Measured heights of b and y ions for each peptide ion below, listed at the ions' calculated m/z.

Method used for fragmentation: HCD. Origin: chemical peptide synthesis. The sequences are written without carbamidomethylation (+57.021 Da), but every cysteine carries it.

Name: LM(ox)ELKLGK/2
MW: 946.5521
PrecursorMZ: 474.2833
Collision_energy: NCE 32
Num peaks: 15
147.113 13 y1
204.134 27 y2
261.127 35 b2
317.218 31 y3
344.224 1 y6 2+
390.169 27 b3
417.741 62 y7 2+
445.313 24 y4
503.253 7 b4
558.397 31 y5
631.348 8 b5
687.440 100 y6
744.432 5 b6
801.454 2 b7
834.475 34 y7

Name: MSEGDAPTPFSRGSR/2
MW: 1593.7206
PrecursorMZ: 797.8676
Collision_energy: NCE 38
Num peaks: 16
175.119 12 y1
219.080 7 b2
319.172 7 y3
348.122 1 b3
403.717 13 y7 2+
502.767 15 y9 2+
520.171 5 b5
538.286 100 y10 2+
595.799 2 y11 2+
624.310 8 y12 2+
688.831 2 y13 2+
732.347 3 y14 2+
806.427 7 y7
907.474 3 y8
1004.527 6 y9
1420.616 2 b14

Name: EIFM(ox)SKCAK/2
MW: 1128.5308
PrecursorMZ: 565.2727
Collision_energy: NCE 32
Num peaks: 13
147.113 80 y1
218.150 13 y2
243.134 34 b2
370.675 18 y6 2+
378.181 34 y3
390.202 8 b3
444.209 100 y7 2+
500.751 17 y8 2+
506.276 14 y4
593.308 62 y5
740.343 37 y6
752.365 9 b6
887.411 69 y7

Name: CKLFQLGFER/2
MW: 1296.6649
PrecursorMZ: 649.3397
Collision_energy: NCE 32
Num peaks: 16
175.119 20 y1
289.133 44 b2
304.162 5 y2
402.217 49 b3
451.230 3 y3
508.251 39 y4
549.285 8 b4
569.324 14 y9 2+
621.336 31 y5
677.344 4 b5
749.394 35 y6
790.428 3 b6
847.449 2 b7
896.462 100 y7
1009.547 98 y8
1137.641 2 y9

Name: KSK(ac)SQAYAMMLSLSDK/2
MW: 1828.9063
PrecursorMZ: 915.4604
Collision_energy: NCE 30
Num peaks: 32
147.113 23 y1
216.134 10 b2
262.140 30 y2
349.172 65 y3
386.240 20 b3
462.256 31 y4
473.272 15 b4
519.258 17 b9 2+
549.288 64 y5
584.778 12 b10 2+
601.330 13 b5
641.320 4 b11 2+
662.372 26 y6
672.367 20 b6
793.412 30 y7
835.431 22 b7
851.413 3 y15 2+
906.468 100 b8
924.453 32 y8
995.490 41 y9
1037.508 37 b9
1158.553 47 y10
1168.549 33 b10
1229.590 39 y11
1281.633 28 b11
1357.649 18 y12
1368.665 15 b12
1444.681 40 y13
1481.749 9 b13
1614.787 5 y14
1683.808 11 b15
1701.819 22 y15